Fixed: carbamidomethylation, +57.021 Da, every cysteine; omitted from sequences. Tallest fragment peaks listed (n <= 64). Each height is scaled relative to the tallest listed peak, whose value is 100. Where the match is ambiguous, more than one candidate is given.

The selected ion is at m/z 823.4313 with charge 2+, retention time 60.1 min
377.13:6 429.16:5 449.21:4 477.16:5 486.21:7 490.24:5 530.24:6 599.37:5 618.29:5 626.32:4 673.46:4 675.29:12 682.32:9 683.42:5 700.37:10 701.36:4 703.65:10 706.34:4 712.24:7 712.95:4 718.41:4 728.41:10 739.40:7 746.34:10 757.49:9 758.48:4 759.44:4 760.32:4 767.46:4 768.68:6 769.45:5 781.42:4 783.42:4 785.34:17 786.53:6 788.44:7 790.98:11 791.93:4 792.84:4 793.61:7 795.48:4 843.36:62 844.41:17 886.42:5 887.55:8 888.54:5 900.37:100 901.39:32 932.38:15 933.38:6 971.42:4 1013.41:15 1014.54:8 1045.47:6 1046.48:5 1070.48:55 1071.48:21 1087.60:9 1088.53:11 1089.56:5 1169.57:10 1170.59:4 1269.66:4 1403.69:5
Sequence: (fo)-TSLFVGLGPAGGAISDR
Confidence: low
Other contenders: TS(fo)LFVGLGPAGGAISDR (very low); T(fo)SLFVGLGPAGGAISDR (very low)
The peaks do not settle the modification site.
Protein: Splicing factor TSR1 (TCDM_01758, V5B896)
Identified fragments for the leading candidate:
- 377.13: y3
- 449.21: a4
- 477.16: b4
- 490.24: y4
- 618.29: y6
- 675.29: y7
- 718.41: a7
- 728.41: b7-H2O
- 746.34: y8 or b7
- 785.34: b8-H2O
- 786.53: b8-H2O M+1
- 843.36: y9
- 844.41: y9 M+1
- 900.37: y10
- 901.39: y10 M+1
- 971.42: b10
- 1013.41: y11
- 1014.54: y11 M+1
- 1070.48: y12
- 1071.48: y12 M+1
- 1169.57: y13
- 1170.59: y13 M+1
- 1269.66: b14

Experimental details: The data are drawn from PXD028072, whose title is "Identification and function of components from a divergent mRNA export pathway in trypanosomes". Source species: Trypanosoma cruzi Dm28c. enzyme=trypsin. The mass spectrometer used for acquisition was LTQ Orbitrap XL ETD. Fragment tolerance: 0.5 m/z.